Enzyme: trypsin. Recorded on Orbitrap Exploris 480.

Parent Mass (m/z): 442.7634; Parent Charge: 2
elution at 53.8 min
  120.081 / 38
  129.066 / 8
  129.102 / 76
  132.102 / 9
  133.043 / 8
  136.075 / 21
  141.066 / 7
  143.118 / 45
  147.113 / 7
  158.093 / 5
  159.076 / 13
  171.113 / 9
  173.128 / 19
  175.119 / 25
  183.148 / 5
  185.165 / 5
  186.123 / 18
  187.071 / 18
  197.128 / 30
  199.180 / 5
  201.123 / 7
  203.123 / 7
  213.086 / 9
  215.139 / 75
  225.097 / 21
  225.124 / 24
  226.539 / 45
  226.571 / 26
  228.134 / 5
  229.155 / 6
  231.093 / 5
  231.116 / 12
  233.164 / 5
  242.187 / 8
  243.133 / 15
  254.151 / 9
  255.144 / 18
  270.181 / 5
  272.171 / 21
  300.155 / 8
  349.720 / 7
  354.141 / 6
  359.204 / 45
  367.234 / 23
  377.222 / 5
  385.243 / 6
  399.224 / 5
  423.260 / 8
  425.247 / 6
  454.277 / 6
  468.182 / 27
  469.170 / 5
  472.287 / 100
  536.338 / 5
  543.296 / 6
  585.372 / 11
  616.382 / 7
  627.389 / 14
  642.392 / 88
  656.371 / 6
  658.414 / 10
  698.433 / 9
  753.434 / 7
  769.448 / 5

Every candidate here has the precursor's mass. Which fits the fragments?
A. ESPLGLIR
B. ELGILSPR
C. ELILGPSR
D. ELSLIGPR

B (ELGILSPR).

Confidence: 99%
Peak identities:
y1-NH3+: 158.093
y1+: 175.119
a2+: 215.139
b2-H2O+: 225.124
y4-NH3++: 228.134
b2+: 243.133
y2-NH3+: 255.144
y2+: 272.171
b3+: 300.155
y3+: 359.204
y4-H2O+: 454.277
y4+: 472.287
y5+: 585.372
y6+: 642.392